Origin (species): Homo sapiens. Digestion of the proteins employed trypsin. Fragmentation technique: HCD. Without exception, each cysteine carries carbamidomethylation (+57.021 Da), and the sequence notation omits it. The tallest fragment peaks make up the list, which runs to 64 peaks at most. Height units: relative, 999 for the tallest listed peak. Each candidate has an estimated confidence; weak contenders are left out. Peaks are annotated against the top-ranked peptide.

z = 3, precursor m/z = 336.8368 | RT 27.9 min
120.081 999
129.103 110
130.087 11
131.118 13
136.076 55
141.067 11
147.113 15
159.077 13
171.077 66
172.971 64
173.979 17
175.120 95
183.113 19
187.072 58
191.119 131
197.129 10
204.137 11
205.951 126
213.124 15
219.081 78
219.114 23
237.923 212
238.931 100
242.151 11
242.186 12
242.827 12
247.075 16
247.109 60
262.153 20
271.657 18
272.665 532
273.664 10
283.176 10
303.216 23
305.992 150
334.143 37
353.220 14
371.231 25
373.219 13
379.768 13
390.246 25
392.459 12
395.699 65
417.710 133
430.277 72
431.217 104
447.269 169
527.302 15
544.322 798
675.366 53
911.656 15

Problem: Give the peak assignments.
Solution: 175.120 = y1+ +R | 262.153 = y2+ +S | 390.246 = y3+ +K | 447.269 = y4+ +G | 544.322 = y5+ +P | 272.665 = y5++ | 675.366 = y6+ +M | 395.699 = y7++ +D | 431.217 = y8++ +A | 219.114 = b2+ +FA | 334.143 = b3+ +D | 373.219 = y3-NH3+ | 191.119 = a2+ | 159.077 = internal AD-CO | 187.072 = internal AD | 219.081 = internal DM-CO | 247.075 = internal DM | 283.176 = internal PGK | 120.081 = imm. F

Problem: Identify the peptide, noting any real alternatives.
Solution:
1. FADMPGKSR - 0.99

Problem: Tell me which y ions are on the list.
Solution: y1, y2, y3, y4, y5, y6, y7 and y8.

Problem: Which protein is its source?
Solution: WW domain-binding protein 11 (WBP11, Q9Y2W2), residues 310 to 318.

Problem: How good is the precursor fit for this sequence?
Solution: The expected m/z is 336.8359, making the error +2.7 ppm.